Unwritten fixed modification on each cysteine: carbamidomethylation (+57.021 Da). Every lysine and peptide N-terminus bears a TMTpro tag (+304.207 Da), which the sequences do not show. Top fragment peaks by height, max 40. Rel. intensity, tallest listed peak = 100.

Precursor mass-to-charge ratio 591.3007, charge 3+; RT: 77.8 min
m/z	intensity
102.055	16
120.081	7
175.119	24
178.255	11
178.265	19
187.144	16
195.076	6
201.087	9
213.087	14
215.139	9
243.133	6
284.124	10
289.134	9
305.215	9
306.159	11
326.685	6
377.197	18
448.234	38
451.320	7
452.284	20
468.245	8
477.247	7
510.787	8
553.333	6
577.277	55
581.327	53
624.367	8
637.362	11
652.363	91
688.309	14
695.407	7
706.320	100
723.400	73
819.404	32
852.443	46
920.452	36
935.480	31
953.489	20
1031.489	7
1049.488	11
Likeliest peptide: FEAAETLEEAAMR
Confidence: high
Monoisotopic mass: 1770.8783 Da | Precursor mass error: +1.1 ppm | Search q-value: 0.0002 | Source protein: Kinesin light chain 1 (Klc1, O88447) | Residues: 479-491 | Organism: Mus musculus
Ions assigned:
mz,ion
102.06,Imm-E
120.08,Imm-F
175.12,y1
187.14,TL-CO internal
201.09,EA internal
215.14,TL internal
243.13,LE internal
289.13,y2-NH3
305.22,whole tag
306.16,y2
377.20,y3
448.23,y4
452.28,b1
553.33,a2
577.28,y5
581.33,b2
624.37,a3
652.36,b3
688.31,y6-H2O
695.41,a4
706.32,y6
723.40,b4
819.40,y7
852.44,b5
920.45,y8
935.48,b6-H2O
953.49,b6
1031.49,y9-H2O
1049.49,y9

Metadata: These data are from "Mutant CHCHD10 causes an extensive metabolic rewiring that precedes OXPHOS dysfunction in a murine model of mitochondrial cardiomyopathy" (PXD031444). Sample from Mus musculus. Sample details: material: heart. The protease used was trypsin. Acquisition details: instrument Orbitrap Fusion Lumos, fragmentation HCD.